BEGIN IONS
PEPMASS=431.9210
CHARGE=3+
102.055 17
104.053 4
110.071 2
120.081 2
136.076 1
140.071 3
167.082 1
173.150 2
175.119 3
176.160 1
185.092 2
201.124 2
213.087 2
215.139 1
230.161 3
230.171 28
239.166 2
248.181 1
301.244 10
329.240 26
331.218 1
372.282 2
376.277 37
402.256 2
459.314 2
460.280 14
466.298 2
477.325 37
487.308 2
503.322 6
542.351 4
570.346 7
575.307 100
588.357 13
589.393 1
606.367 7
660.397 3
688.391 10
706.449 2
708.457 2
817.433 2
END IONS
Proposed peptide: [TMT6plex]-VMDLETK[TMT6plex]
Chance of being right: 0.99
Alternatives: nothing close
Mods: a TMT 6/10/11-plex tag on the N-terminus and a TMT 6/10/11-plex tag on K7
Molecular formula: C51[13C]8H102N10[15N]2O17S
Precursor mass error: -0.3 ppm
Explained intensity: 85%
Bond coverage: 6 of 6
Protein: NHL repeat-containing protein 2 (NHLRC2, Q8NBF2)
Protein positions: 558-564
Order not fixed by the main ion series: none
Identified fragments:
* 102.055 = immonium E
* 104.053 = immonium M
* 230.161 = y2-H2O²⁺
* 230.171 = whole tag
* 239.166 = y2²⁺
* 301.244 = a1
* 329.240 = b1
* 376.277 = y1
* 459.314 = y2-H2O
* 460.280 = b2
* 477.325 = y2
* 575.307 = b3
* 588.357 = y3-H2O
* 606.367 = y3
* 660.397 = a4
* 688.391 = b4
* 817.433 = b5

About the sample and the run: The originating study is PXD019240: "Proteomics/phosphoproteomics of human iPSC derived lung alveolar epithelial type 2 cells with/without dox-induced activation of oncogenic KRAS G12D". Biological source: Homo sapiens. The sample: strain: iPSC line with NKX2-1 GFP and SFTPC tdTomato reporters; material: iPSC-derived alveolar epithelial type 2 cells; genotype: doxycycline-inducible KRAS G12D in AAVS1; extract: whole proteome; tmt mix: doxycycline vs vehicle. Digestion protease: trypsin. MS/MS acquired on Q Exactive HF-X. The peak lists were processed by MaxQuant, which moves fragments of known charge to their 1+ m/z.